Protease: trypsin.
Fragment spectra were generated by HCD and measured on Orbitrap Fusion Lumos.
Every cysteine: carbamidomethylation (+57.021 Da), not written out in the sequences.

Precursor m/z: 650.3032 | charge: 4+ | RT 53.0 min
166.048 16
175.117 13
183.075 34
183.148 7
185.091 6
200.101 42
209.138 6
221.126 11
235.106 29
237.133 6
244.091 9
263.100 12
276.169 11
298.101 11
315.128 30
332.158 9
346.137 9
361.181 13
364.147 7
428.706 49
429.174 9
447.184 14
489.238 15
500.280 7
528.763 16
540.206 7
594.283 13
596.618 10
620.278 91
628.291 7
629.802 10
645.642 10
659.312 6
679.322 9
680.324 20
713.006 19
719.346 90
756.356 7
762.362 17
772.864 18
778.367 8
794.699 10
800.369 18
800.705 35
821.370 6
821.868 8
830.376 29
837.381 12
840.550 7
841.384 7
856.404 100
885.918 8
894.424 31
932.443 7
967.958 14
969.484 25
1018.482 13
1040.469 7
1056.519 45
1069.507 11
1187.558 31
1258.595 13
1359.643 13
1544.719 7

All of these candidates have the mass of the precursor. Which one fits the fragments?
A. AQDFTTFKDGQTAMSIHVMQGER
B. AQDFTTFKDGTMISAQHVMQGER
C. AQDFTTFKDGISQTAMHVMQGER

The peptide is AQDFTTFKDGQTAMSIHVMQGER (A). The b and y ions that match come to 29 for A, 20 for B and 20 for C.

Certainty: 99%
Marked peaks: 175.117 y1, 361.181 y3, 489.238 y4, 620.278 y5, 719.346 y6, 856.404 y7, 428.706 y7++, 969.484 y8, 1056.519 y9, 528.763 y9++, 1187.558 y10, 594.283 y10++, 1258.595 y11, 629.802 y11++, 1359.643 y12, 680.324 y12++, 1544.719 y14, 772.864 y14++, 830.376 y15++, 894.424 y16++, 596.618 y16+++, 967.958 y17++, 645.642 y17+++, 1018.482 y18++, 679.322 y18+++, 713.006 y19+++, 800.369 y21+++, 200.101 b2, 315.128 b3, 821.370 y15-H2O++, 821.868 y15-NH3++, 885.918 y16-NH3++, 183.075 b2-NH3, 298.101 b3-NH3, 209.138 int HV-CO, 235.106 int DF-CO, 237.133 int HV, 244.091 int QD, 263.100 int DF, 276.169 int FK, 346.137 int DFT-H2O, 364.147 int DFT, 800.705 y21+++ M+1